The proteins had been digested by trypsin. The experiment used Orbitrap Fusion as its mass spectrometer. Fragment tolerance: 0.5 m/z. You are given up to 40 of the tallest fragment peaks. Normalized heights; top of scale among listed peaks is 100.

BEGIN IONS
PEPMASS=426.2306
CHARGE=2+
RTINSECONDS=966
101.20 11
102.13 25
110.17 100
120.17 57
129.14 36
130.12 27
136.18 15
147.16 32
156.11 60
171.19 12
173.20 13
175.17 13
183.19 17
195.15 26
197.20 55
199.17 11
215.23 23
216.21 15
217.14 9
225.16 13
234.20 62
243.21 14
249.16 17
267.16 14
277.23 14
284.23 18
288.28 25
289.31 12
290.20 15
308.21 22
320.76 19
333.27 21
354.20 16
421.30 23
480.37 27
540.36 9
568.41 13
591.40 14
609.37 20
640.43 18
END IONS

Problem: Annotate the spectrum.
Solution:
y1 +K	147.16
y2 +S	234.20
y3 +V	333.27
y4 +F	480.37
y5 +E	609.37
b2 +EL	243.21
y1-H2O	129.14
y5-H2O	591.40
b2-H2O	225.16
b3-H2O	354.20
a1	102.13
a2	215.23
F immonium	120.17

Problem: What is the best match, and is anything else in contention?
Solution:
1. ELEFVSK | 99%